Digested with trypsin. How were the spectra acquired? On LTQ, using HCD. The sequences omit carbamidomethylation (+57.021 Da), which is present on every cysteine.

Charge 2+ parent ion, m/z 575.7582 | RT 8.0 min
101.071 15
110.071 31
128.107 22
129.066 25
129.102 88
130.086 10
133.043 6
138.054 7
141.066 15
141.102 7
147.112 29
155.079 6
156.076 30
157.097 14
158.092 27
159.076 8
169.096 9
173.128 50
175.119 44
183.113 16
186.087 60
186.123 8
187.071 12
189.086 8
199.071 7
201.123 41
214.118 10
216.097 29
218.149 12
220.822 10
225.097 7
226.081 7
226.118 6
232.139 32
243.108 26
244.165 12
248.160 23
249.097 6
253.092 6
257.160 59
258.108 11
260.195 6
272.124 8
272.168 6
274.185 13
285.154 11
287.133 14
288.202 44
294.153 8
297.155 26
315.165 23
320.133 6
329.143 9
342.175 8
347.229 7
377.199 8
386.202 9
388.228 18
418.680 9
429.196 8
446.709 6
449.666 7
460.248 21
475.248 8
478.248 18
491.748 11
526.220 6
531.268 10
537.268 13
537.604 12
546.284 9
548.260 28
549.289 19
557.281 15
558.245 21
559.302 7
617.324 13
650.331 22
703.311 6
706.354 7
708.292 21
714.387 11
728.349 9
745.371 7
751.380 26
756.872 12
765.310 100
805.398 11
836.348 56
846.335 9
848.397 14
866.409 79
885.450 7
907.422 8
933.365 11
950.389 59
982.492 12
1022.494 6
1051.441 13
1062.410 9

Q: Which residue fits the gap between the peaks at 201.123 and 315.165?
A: The spacing of 114.042 matches asparagine (N), whose residue mass is 114.043.

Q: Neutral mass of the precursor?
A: From (m/z − 1.00728) × 2 we get 1149.502 Da.

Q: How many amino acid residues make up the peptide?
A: A total of 11 residues.

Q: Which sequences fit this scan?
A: {"VTNAGCCGVGR": "high, 99%"}

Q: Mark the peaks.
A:
ion	m/z
C(cam) immonium	133.043
y1-NH3	158.092
a2	173.128
y1	175.119
b2-H2O	183.113
b2	201.123
int(GVG)	214.118
y2	232.139
int(NAG)	243.108
int(TNA)	287.133
b3-H2O	297.155
b3	315.165
b4	386.202
y4	388.228
y8^2	418.680
y10^2	526.220
y5	548.260
y6	708.292
y7	765.310
y8	836.348
y9-NH3	933.365
y9	950.389
y10	1051.441

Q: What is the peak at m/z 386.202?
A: Identity of m/z 386.202: b4 - the first 4 residues (VTNA), charge 1+.

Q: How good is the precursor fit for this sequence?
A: Since the calculated m/z is 575.7582, the error works out to -0.1 ppm.

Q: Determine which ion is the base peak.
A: Identity of m/z 765.310: y7 - the last 7 residues (GCCGVGR), charge 1+.

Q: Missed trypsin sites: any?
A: No, none.